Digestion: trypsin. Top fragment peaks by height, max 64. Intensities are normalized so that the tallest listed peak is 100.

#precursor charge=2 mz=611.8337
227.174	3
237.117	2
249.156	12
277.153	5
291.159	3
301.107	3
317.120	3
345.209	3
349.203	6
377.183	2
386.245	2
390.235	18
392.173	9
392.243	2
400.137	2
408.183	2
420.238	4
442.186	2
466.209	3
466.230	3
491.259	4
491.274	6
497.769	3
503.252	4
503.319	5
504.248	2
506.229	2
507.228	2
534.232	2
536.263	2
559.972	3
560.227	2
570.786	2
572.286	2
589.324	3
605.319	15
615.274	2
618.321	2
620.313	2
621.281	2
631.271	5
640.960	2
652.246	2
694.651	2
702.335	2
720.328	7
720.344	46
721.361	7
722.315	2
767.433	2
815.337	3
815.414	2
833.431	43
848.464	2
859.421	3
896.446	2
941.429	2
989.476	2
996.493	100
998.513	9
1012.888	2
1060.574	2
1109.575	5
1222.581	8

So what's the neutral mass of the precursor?
1221.653 Da, calculated as (m/z − 1.00728) × 2.

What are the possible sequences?
LIYLDNAATTK
Confidence in the match: high, 99%

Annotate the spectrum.
996.493 -> y9, 720.344 -> y7, 833.431 -> y8, 390.235 -> b3, 605.319 -> y6, 249.156 -> internal IY-CO, 491.274 -> y5, 349.203 -> y3, 503.319 -> b4, 277.153 -> internal IY, 1109.575 -> y10, 420.238 -> y4, 227.174 -> b2, 702.335 -> y7-H2O, 815.414 -> y8-H2O

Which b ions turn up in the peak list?
b2, b3 and b4.

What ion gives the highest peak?
At m/z 996.493 the ion is y9, which denotes the last 9 residues (YLDNAATTK), charge 1+.

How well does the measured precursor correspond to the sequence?
Computed m/z 611.8375, giving -6.3 ppm error.

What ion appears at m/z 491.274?
The ion y5 gives the peak at m/z 491.274; it corresponds to the last 5 residues (AATTK), charge 1+.